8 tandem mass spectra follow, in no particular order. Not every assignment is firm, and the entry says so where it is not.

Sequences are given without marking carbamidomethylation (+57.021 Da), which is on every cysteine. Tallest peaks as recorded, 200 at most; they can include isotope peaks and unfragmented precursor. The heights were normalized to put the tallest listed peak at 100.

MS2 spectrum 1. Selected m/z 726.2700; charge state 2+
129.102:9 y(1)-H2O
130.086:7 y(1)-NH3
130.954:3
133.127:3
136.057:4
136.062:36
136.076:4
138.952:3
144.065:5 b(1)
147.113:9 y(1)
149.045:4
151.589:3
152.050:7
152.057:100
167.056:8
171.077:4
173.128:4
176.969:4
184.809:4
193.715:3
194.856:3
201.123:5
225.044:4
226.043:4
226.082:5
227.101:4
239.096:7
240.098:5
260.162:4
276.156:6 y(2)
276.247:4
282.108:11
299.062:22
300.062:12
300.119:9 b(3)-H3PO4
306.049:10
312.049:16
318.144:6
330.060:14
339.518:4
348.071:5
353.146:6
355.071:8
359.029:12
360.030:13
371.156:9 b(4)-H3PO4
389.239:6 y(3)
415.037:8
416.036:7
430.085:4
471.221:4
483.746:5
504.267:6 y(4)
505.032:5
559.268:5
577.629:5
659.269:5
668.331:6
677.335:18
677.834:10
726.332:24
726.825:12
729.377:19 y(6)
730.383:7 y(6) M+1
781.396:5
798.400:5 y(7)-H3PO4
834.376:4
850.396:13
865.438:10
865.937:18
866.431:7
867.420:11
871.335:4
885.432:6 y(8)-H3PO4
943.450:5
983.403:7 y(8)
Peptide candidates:
1. (ac)-TSS(ph)ASS(ph)PQDLEK [50%]
2. (ac)-TS(ph)SASS(ph)PQDLEK [40%]
3. (ac)-T(ph)SSASS(ph)PQDLEK [5%]
Too few site-determining ions to place the modification firmly.

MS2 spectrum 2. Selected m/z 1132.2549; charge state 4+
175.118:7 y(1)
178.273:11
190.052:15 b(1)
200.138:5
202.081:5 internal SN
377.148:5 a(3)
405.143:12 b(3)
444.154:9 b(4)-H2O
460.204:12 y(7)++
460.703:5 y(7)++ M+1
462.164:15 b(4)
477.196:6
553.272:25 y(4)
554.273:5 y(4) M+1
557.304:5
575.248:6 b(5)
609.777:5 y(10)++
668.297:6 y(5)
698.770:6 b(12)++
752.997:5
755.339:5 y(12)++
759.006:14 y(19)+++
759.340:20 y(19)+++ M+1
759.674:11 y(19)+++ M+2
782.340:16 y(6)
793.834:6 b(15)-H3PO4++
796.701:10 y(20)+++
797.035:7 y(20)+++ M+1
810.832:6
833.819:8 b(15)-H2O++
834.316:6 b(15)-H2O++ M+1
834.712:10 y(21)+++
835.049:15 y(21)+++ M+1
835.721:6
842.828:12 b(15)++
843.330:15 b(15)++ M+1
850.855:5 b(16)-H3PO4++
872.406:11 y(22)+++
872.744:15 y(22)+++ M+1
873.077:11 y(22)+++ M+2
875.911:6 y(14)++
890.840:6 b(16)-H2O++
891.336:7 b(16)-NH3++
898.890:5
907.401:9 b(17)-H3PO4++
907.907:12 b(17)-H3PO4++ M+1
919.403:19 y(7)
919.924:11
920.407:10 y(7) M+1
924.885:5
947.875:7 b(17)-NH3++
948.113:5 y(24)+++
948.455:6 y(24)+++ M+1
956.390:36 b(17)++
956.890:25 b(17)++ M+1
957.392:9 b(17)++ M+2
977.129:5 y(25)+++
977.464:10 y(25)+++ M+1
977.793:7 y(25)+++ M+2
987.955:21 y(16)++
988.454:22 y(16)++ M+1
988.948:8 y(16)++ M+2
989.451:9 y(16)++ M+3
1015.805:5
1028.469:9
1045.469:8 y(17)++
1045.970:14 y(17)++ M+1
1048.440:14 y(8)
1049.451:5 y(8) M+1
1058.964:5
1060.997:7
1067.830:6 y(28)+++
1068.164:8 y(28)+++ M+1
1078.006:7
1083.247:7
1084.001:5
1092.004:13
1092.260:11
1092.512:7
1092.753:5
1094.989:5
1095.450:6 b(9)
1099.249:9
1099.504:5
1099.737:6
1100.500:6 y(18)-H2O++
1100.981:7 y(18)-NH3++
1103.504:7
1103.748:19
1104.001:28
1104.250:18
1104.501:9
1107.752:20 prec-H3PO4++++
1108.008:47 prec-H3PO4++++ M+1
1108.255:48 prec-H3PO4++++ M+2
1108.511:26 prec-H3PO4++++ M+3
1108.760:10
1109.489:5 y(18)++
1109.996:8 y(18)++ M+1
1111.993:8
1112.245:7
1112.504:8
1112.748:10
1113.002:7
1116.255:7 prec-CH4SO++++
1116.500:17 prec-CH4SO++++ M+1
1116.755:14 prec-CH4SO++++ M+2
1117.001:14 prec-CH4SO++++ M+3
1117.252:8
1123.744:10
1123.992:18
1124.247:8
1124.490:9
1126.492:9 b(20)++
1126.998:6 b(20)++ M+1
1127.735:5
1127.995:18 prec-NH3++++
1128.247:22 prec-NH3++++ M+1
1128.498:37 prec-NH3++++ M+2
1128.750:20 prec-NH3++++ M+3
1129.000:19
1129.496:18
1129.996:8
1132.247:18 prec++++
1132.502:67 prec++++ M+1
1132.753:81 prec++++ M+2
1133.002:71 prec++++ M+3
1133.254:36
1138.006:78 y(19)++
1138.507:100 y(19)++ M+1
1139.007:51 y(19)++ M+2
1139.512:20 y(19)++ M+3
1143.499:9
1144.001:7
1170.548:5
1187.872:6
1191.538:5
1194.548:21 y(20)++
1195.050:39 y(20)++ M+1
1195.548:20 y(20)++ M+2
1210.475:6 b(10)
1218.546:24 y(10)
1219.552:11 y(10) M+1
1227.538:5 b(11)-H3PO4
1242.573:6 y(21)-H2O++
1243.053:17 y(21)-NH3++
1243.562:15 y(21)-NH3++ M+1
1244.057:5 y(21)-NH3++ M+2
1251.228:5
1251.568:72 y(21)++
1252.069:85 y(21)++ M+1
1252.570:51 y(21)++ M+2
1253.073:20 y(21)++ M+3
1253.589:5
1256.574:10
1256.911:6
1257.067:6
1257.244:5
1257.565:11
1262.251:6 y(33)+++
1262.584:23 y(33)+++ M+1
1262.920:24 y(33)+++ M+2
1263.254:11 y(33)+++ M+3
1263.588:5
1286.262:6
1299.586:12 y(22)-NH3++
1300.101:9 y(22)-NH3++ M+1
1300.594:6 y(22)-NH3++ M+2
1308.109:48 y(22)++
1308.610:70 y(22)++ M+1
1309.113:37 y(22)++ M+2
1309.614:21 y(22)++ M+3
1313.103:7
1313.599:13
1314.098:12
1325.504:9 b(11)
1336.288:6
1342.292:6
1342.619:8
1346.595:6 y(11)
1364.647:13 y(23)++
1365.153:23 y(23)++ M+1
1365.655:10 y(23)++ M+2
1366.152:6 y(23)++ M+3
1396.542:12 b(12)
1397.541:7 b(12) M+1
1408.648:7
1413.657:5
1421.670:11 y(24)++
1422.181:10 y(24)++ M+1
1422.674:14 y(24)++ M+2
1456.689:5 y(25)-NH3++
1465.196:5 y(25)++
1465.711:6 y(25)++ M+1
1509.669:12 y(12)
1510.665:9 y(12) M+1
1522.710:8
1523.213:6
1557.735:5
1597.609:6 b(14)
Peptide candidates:
1. (ac)-M(ox)NTGIS(ph)PKQDDASNSNLLNIGQDHSLQYQGLEHNDSQYR [95%]
Monoisotopic mass: 4524.9878 Da
Bonds covered: 29 of 38

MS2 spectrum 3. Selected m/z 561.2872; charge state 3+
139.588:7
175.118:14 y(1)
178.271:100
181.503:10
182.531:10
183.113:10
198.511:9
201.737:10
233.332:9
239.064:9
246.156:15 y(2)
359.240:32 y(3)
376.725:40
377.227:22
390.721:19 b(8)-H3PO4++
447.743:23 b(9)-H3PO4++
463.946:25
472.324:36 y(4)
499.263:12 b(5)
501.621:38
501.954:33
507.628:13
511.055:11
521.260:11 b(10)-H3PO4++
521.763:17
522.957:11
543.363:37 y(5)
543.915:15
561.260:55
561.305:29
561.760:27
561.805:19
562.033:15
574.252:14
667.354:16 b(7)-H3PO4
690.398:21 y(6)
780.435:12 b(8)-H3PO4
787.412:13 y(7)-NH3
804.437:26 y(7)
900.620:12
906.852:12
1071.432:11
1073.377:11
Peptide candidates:
1. RPSSAVS(ph)LNM(ox)ALLAR [85%]
2. RPSS(ph)AVSLNM(ox)ALLAR [5%]
3. RPS(ph)SAVSLNM(ox)ALLAR [5%]
Too few site-determining ions to place the modification firmly.
Monoisotopic mass: 1680.8382 Da
Bonds covered: 8 of 14

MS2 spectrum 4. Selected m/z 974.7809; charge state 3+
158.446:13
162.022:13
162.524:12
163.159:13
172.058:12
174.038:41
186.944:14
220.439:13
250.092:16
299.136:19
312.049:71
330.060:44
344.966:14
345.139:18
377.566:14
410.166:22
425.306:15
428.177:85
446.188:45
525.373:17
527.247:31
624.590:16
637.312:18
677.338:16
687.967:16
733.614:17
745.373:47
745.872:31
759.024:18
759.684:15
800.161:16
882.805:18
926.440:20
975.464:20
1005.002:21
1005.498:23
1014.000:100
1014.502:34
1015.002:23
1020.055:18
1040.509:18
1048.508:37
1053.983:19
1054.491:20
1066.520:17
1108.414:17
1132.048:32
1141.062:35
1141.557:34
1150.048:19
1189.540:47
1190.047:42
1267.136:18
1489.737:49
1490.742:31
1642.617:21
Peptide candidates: not identified

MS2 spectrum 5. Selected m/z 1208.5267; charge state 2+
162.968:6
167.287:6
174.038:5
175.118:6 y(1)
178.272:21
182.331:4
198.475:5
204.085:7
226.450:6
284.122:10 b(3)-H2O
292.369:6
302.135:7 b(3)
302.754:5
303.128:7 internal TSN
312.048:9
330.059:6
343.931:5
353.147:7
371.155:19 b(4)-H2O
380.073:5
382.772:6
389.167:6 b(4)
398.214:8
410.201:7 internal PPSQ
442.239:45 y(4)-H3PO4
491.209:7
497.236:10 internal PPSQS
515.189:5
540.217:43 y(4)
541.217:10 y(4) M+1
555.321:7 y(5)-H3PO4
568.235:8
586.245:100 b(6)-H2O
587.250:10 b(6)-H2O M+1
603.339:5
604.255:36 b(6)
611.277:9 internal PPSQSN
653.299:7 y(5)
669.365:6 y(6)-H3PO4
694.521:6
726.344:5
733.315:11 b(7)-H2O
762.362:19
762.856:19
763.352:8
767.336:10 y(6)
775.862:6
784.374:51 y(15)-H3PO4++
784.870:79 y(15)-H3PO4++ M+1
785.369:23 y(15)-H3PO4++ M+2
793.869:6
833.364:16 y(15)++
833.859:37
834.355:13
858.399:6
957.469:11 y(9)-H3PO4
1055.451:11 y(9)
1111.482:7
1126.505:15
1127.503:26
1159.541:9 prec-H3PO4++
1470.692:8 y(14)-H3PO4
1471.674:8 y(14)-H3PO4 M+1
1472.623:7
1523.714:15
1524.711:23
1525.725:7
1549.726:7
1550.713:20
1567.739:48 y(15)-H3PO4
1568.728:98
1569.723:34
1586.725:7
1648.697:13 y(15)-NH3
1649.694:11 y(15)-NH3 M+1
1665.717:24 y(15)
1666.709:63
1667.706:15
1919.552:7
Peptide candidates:
1. (ac)-ASTSNTFPPSQSNSSNNLPTS(ph)R [75%]
2. (ac)-ASTSNTFPPSQSNSSNNLPT(ph)SR [25%]
Too few site-determining ions to place the modification firmly.

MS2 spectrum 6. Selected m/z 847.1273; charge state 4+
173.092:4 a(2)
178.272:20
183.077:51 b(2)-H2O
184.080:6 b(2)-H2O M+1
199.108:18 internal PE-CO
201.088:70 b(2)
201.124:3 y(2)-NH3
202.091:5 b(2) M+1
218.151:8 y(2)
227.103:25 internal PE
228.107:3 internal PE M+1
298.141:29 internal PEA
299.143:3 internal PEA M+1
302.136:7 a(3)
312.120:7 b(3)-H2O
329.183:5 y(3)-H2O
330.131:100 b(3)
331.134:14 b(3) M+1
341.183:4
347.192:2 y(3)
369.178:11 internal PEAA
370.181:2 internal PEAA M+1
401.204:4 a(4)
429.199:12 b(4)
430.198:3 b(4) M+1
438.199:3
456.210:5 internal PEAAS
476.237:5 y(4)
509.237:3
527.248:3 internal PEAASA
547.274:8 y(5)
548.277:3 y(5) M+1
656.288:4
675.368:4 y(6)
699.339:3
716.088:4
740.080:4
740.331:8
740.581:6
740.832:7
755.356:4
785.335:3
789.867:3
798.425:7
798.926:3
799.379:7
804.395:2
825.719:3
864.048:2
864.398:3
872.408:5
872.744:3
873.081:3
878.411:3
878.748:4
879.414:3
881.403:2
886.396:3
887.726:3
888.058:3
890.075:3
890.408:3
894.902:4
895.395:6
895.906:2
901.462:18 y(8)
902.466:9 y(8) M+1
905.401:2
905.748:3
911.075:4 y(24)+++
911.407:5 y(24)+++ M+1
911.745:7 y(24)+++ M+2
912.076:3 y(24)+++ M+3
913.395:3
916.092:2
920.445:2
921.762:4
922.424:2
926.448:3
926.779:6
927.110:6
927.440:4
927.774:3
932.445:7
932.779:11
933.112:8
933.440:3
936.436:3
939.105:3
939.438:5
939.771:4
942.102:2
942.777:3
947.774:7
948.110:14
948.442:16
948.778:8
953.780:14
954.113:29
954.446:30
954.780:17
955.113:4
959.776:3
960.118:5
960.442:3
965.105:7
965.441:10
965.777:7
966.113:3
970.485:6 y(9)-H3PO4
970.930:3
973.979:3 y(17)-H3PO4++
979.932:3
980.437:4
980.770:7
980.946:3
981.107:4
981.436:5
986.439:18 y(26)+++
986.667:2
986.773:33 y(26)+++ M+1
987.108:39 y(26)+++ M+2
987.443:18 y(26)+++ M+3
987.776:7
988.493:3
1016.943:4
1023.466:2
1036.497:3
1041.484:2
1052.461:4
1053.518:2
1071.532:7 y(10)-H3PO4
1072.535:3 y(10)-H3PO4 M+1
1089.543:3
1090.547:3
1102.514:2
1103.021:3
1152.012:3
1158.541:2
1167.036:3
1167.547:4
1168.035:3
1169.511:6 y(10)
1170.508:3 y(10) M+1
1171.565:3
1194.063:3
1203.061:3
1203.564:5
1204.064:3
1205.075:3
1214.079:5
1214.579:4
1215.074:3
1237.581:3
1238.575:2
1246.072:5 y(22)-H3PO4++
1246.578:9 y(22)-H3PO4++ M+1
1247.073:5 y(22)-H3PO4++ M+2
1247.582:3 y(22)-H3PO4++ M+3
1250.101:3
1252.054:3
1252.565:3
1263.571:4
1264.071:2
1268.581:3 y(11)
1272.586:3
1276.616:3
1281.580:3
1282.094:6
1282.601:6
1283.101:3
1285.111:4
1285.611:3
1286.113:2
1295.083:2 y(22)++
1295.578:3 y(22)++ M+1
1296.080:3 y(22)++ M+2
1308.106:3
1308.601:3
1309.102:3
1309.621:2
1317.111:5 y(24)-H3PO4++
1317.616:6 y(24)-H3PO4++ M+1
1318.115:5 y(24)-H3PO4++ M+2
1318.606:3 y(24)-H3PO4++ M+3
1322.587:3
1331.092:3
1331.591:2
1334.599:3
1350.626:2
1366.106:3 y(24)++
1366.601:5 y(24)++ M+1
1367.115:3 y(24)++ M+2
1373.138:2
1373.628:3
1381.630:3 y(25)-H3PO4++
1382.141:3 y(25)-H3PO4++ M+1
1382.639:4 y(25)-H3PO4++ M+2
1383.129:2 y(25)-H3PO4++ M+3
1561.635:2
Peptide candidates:
1. (ac)-SAEVPEAASAEEQKEM(ox)EDKVTS(ph)PEKAEEAK [85%]
2. (ac)-SAEVPEAASAEEQKEM(ox)EDKVT(ph)SPEKAEEAK [15%]
Too few site-determining ions to place the modification firmly.
Monoisotopic mass: 3384.4804 Da
Bonds covered: 13 of 29

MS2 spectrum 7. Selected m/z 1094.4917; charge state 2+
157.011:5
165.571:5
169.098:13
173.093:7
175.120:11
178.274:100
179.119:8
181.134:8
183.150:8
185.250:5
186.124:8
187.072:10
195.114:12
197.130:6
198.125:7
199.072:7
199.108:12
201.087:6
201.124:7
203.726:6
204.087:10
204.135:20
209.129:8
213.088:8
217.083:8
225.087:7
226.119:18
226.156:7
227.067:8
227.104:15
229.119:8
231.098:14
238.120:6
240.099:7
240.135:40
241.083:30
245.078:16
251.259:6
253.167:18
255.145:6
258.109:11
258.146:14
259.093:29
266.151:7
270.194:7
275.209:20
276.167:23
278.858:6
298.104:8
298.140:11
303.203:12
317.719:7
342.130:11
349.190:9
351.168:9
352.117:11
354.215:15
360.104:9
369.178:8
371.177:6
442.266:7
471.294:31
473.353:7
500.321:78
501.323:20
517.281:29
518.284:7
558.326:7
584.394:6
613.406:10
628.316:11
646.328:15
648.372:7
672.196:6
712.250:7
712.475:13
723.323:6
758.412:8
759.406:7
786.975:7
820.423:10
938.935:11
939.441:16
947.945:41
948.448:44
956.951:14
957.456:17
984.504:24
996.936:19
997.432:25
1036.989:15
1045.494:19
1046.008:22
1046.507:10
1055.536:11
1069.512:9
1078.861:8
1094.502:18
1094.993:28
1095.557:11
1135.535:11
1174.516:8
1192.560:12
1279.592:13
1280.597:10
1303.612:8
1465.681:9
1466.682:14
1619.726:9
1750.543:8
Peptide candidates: unknown

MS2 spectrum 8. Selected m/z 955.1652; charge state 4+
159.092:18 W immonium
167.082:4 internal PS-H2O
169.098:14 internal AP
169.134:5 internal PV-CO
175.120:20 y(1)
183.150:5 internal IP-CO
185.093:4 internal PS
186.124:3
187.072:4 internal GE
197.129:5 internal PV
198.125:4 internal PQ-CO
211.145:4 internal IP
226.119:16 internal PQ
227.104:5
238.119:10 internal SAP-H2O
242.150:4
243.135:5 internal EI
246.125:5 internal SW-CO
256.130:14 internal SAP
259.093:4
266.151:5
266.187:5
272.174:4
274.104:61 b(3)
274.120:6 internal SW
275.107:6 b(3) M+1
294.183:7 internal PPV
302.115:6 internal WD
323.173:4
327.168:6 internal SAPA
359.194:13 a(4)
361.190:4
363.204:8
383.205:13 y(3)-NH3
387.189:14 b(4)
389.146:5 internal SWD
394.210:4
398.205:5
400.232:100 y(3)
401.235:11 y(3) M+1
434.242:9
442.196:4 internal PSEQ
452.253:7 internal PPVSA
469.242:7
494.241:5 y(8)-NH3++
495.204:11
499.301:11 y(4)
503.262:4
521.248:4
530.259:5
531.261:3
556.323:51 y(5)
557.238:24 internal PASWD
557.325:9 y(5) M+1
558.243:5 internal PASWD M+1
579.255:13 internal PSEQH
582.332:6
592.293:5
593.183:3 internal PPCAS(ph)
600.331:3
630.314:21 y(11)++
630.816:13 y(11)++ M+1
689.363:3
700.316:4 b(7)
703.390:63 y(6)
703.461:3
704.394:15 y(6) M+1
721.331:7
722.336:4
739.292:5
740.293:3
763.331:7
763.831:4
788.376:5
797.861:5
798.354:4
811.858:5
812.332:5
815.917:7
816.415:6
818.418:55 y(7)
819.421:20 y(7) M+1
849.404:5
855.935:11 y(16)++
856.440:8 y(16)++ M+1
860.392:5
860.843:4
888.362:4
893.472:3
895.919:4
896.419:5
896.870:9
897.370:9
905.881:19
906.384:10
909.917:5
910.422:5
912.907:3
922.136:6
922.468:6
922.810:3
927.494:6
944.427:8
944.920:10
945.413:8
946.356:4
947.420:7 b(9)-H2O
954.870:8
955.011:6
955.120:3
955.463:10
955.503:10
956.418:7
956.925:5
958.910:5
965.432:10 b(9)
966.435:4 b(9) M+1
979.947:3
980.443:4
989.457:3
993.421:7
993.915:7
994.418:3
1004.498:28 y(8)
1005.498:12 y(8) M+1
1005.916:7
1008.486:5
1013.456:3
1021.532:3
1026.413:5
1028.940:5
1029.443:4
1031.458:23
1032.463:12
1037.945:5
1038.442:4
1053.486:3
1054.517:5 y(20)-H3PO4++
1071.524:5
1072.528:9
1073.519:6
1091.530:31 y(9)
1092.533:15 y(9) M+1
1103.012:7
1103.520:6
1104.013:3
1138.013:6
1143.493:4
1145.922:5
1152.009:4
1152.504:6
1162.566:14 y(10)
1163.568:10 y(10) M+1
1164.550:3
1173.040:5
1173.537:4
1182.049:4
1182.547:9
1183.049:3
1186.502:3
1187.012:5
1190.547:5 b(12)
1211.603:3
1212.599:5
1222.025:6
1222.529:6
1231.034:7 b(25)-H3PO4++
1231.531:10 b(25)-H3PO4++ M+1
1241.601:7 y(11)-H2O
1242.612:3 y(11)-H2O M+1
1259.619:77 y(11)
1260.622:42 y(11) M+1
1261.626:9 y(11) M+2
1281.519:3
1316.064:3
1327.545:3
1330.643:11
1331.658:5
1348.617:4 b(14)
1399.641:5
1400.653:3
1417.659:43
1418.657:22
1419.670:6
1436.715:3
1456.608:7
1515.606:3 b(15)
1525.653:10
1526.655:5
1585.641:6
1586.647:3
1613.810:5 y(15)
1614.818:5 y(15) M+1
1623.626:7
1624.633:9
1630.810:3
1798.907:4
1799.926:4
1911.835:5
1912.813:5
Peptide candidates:
1. SGEIPSEQHPGASAS(ph)PPCAS(ph)PPVSAPASWDFGVPQR [90%]
Monoisotopic mass: 3816.6281 Da
Bonds covered: 19 of 35

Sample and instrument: The study's record names Saccharomyces cerevisiae and Homo sapiens. The peptides were measured on Orbitrap Fusion Lumos.